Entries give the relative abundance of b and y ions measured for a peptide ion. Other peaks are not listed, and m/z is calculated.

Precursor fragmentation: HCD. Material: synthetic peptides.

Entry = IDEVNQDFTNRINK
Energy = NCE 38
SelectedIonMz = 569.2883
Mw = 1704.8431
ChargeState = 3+
# mass	relative abundance	label
147.113	26	y_1
229.118	100	b_2
261.156	40	y_2
322.696	1	y_5++
358.161	23	b_3
373.219	4	y_6++
374.240	8	y_3
446.754	11	y_7++
504.267	6	y_8++
530.341	11	y_4
625.318	27	y_10++
644.384	24	y_5
674.852	11	y_11++
739.373	5	y_12++
745.432	45	y_6
796.887	8	y_13++
892.500	61	y_7
1007.527	60	y_8
1135.585	25	y_9
1249.628	29	y_10
1332.618	2	b_11
1348.697	3	y_11
//

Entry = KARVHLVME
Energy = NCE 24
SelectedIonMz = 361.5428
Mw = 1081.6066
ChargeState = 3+
# mass	relative abundance	label
148.060	39	y_1
279.101	7	y_2
296.688	4	b_5++
353.230	46	b_6++
402.764	100	b_7++
468.284	26	b_8++
592.368	4	b_5
705.452	4	b_6
//

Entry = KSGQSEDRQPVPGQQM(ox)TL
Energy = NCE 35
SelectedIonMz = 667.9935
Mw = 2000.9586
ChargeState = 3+
# mass	relative abundance	label
132.102	10	y_1
216.134	4	b_2
233.150	24	y_2
273.156	1	b_3
380.185	4	y_3
401.214	1	b_4
444.712	6	b_8++
508.244	1	y_4
508.741	18	b_9++
557.268	18	b_10++
606.802	100	b_11++
617.289	2	b_6
635.832	1	y_11++
636.302	1	y_5
655.328	4	b_12++
683.839	15	b_13++
693.346	1	y_12++
732.316	4	b_7
747.868	27	b_14++
790.376	16	y_7
811.898	19	b_15++
885.415	4	b_16++
888.417	5	b_8
1016.476	4	b_9
1212.597	15	b_11
1366.671	1	b_13
//

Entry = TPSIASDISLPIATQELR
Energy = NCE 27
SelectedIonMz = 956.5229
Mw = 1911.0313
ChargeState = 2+
# mass	relative abundance	label
175.119	6	y_1
199.108	8	b_2
286.140	6	b_3
288.203	6	y_2
399.224	14	b_4
470.261	11	b_5
557.293	6	b_6
646.352	4	y_5
672.320	22	b_7
717.389	9	y_6
757.415	7	y_14++
785.404	16	b_8
872.436	10	b_9
905.999	7	y_17++
927.526	100	y_8
985.520	12	b_10
1040.610	19	y_9
1127.642	55	y_10
1240.726	13	y_11
1355.753	20	y_12
1442.785	29	y_13
1513.822	26	y_14
//

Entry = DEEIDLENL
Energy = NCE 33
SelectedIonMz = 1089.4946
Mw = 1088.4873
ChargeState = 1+
# mass	relative abundance	label
132.102	2	y_1
245.077	61	b_2
246.145	10	y_2
374.119	100	b_3
375.187	2	y_3
487.203	21	b_4
488.271	1	y_4
602.230	33	b_5
715.314	7	b_6
844.357	2	b_7
//

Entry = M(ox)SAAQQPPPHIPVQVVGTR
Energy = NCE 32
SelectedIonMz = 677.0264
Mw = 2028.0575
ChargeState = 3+
# mass	relative abundance	label
175.119	4	y_1
235.075	30	b_2
306.112	20	b_3
333.188	3	y_3
377.149	8	b_4
428.256	5	y_8++
432.257	3	y_4
484.798	1	y_9++
505.208	6	b_5
531.245	4	b_10++
531.325	3	y_5
553.327	5	y_10++
601.854	13	y_11++
633.266	6	b_6
650.380	45	y_12++
659.383	5	y_6
698.907	100	y_13++
758.452	2	y_7
762.936	2	y_14++
826.965	1	y_15++
855.505	87	y_8
862.484	11	y_16++
898.002	5	y_17++
941.518	5	y_18++
968.589	11	y_9
1105.648	5	y_10
1202.700	15	y_11
1299.753	10	y_12
1396.806	9	y_13
//

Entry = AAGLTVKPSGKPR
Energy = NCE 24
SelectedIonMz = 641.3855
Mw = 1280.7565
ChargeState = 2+
# mass	relative abundance	label
200.103	1	b_3
272.172	1	y_2
313.187	1	b_4
414.235	1	b_5
485.296	1	y_9++
513.303	1	b_6
541.838	1	y_10++
570.348	1	y_11++
605.867	1	y_12++
641.373	100	y_6
769.468	1	y_7
868.536	1	y_8
969.584	1	y_9
//